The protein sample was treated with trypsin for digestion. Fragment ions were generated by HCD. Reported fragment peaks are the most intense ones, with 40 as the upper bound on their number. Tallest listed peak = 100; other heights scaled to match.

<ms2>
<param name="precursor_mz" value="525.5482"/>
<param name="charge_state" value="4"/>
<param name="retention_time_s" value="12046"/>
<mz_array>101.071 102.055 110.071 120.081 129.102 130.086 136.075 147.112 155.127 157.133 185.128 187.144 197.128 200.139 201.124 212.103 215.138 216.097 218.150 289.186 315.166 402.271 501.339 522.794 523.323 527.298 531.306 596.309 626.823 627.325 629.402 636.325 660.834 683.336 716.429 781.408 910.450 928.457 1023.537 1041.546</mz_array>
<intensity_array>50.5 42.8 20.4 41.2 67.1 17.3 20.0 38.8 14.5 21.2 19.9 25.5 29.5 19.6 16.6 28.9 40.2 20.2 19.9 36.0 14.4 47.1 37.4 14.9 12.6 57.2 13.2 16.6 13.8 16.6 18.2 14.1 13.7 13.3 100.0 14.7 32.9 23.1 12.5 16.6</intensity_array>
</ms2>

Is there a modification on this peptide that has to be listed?
No, nothing to report.

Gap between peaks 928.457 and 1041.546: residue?
The gap amounts to 113.089; the matching residue is leucine or isoleucine (L/I) at residue mass 113.084.

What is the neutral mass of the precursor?
2098.164 Da, obtained as 4 × (m/z − 1.00728).

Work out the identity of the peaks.
y1 = 147.112, y2 = 218.150, y3 = 289.186, y4 = 402.271, y5 = 501.339, y6 = 629.402, y7 = 716.429, b8 = 928.457, b9 = 1041.546, y1-H2O = 129.102, y1-NH3 = 130.086, y2-H2O = 200.139, y2-NH3 = 201.124, b5-H2O = 523.323, b7-H2O = 781.408, b8-H2O = 910.450, b9-H2O = 1023.537, b11-H2O++ = 626.823, a1 = 102.055, a2 = 215.138, internal-LA-CO = 157.133, internal-LA = 185.128, internal-SQ = 216.097, internal-SQV = 315.166, immonium Q = 101.071, b11-H2O++ iso1 = 627.325

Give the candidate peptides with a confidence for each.
1. ELAKVEEEIQTLSQVLAAK	very strong

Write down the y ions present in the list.
y1, y2, y3, y4, y5, y6 and y7.

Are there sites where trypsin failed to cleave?
Missed cleavage count: 1; located after K4.

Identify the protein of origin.
Tumor protein D52 (TPD52, P55327), residues 82 to 100.